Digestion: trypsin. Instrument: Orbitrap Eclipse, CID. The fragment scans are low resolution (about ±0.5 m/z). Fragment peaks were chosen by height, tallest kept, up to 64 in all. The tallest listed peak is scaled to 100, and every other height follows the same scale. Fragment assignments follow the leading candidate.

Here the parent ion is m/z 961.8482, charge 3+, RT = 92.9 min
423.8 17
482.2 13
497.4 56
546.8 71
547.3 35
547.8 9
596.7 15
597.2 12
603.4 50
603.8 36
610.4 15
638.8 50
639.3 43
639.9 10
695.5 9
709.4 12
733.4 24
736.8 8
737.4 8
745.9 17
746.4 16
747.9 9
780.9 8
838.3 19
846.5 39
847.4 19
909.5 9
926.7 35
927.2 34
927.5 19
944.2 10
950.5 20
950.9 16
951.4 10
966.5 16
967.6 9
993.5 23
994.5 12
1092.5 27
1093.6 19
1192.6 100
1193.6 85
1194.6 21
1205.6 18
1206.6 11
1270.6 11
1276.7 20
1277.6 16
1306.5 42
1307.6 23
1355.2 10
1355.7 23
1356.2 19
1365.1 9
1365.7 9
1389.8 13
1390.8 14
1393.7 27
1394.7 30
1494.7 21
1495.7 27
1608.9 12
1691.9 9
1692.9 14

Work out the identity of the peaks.
y4 482.2, y5 610.4, y6 709.4, y8 909.5, y9 966.5, y11 1192.6, y12 1306.5, y13 1393.7, y14 1494.7, y14²⁺ 747.9, b5 733.4, b6²⁺ 423.8, b7 993.5, b7²⁺ 497.4, b8 1092.5, b8²⁺ 546.8, b9 1205.6, b9²⁺ 603.4, b10 1276.7, b10²⁺ 638.8, b11 1389.8, b11²⁺ 695.5, b12²⁺ 745.9, b14 1691.9, b22²⁺ 1270.6, b24²⁺ 1355.7, b16-H2O²⁺ 950.5, y21³⁺ or b12-H2O²⁺ 736.8, b6 or b14²⁺ 846.5, y9 M+1 967.6, b7 M+1 994.5, b8 M+1 1093.6, y11 M+1 1193.6, b9 M+1 1206.6, b10 M+1 1277.6, y12 M+1 1307.6

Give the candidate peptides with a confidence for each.
[TMTpro]-ENGAGLFVLALTSNPEGAEVQHAVR 99%

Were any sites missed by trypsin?
The peptide contains none.

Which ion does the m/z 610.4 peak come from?
For m/z 610.4, the assignment is y5: the last 5 residues (QHAVR), charge 1+.

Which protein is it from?
Orotidine 5'-phosphate decarboxylase (pyrF, A0A291Q3V2), residues 146 to 170.

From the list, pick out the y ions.
y4, y5, y6, y8, y9, y11, y12, y13 and y14.